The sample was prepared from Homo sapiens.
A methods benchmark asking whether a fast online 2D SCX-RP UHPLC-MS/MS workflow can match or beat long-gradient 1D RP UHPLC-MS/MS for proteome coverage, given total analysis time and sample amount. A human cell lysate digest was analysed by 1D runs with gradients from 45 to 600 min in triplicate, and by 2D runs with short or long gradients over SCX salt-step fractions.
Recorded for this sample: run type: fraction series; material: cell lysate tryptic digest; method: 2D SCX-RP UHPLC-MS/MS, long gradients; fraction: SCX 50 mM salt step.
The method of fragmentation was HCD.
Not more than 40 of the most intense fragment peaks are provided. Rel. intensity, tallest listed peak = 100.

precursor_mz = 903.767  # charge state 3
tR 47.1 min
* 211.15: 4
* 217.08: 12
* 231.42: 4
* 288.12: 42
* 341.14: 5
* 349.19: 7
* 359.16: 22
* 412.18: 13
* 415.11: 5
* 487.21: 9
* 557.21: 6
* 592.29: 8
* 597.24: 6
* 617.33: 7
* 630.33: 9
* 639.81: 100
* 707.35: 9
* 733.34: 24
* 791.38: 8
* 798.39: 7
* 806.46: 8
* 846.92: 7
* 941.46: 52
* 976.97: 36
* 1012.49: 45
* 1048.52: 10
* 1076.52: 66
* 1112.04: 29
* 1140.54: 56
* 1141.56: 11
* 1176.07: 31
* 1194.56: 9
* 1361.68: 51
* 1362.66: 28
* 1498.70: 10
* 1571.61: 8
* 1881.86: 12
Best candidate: SEAAAGAGAAAPASQHPATGTGAVQTEAMK (fairly high, 90%)
PTMs: none | Elemental formula: C111H181N35O42S | Monoisotopic mass: 2708.2824 Da | Bonds covered: 10 of 29 | Protein match: Caprin-1 (CAPRIN1, Q14444) | Protein's organism: Homo sapiens | Precursor neutral mass: 2708.279 Da
Matched peaks:
217.08  b2
288.12  b3
341.14  b4-H2O
349.19  y3
359.16  b4
412.18  b5-H2O
487.21  b6
941.46  y19^2
976.97  y20^2
1012.49  y21^2
1076.52  y23^2
1112.04  y24^2
1176.07  y26^2
1361.68  y14
1498.70  b18-H2O